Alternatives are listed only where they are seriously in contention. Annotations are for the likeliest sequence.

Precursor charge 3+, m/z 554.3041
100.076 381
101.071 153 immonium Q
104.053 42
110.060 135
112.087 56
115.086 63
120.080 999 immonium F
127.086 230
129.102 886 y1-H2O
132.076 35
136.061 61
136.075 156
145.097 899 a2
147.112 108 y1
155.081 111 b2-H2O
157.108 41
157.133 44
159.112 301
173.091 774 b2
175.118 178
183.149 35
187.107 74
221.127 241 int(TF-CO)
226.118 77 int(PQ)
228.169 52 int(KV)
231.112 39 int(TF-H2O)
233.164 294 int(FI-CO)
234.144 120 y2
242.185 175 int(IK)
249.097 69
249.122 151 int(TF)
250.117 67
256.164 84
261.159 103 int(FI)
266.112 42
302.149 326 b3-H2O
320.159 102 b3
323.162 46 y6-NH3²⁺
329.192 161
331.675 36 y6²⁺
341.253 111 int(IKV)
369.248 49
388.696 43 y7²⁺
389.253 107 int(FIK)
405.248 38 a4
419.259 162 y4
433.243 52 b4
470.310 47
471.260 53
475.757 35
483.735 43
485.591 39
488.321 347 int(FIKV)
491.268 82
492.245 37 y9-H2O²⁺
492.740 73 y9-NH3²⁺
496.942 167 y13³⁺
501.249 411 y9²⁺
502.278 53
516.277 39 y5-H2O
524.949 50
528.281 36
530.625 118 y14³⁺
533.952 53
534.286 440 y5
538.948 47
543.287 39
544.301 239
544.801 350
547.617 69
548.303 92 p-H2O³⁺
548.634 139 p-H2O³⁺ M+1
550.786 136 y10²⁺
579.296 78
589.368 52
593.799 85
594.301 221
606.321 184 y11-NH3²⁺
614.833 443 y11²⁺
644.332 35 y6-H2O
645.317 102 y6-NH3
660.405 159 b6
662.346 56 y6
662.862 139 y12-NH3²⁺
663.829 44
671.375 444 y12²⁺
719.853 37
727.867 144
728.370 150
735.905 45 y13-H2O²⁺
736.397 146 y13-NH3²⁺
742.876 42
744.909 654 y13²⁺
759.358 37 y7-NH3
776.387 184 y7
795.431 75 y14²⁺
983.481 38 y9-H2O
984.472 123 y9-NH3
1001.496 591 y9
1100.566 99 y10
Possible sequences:
  ATFIKVPQNQN[Deamidated]GKSK, confident, 99%
PTMs: deamidation on N11
Monoisotopic mass: 1659.8944 Da
Bonds covered: 12 of 14
Protein match: Nucleolin (NCL, P19338)
Location: 509-523
Protein's organism: Homo sapiens
Measured neutral mass: 1659.890 Da
Order not fixed by the main ion series: P7-Q8, G12-K13

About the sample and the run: The sample was prepared from Homo sapiens. Conditions of this sample: strain: K562; material: nuclei; treatment: UV crosslinking; dose: 0.4 J/cm2 UVC; extract: serial poly(A) RNA interactome capture; method: nanoLC-MS/MS Q Exactive Plus, data-dependent; fraction: strong anion exchange pH 11. Proteolysis was carried out with trypsin. The data were collected using HCD fragmentation.